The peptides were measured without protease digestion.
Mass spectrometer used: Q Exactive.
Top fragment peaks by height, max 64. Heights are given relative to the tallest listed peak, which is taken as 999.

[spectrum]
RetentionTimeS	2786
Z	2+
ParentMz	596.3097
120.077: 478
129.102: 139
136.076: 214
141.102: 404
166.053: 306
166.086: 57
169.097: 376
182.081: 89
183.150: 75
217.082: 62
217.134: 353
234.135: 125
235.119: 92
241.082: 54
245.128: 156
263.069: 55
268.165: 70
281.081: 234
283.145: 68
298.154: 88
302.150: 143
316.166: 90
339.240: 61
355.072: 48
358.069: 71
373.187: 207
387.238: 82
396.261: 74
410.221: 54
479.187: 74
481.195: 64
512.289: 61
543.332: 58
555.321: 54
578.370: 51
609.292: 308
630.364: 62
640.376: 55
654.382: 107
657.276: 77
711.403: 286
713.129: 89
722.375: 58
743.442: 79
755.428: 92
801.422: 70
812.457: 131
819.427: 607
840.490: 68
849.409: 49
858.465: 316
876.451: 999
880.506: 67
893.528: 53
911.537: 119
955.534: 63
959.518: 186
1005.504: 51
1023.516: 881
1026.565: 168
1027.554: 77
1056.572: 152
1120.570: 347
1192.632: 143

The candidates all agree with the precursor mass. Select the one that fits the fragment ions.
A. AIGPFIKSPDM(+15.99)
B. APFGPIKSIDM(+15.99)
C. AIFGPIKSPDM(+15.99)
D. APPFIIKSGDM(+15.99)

(B)
How many b and y ions does each candidate match? 5 for A, 15 for B, 5 for C and 7 for D.

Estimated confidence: 99%
Matched peaks: a2 141.102, y1 166.053, b2 169.097, y2-CH4SO 217.082, internal PF-CO 217.134, internal PF 245.128, y2-H2O 263.069, internal GPI 268.165, y2 281.081, b3-H2O 298.154, internal PFG 302.150, b3 316.166, internal PIK 339.240, b4 373.187, internal GPIK 396.261, y7^2 410.221, y4 481.195, internal PFGPI 512.289, y5 609.292, internal PIKSID 654.382, y6 722.375, y7-CH4SO 755.428, y7-H2O 801.422, y8-CH4SO 812.457, y7 819.427, y8 876.451, b9-H2O 893.528, b9 911.537, y9-CH4SO 959.518, y9-H2O 1005.504, y9 1023.516, b10 1026.565, y10-CH4SO 1056.572, y10 1120.570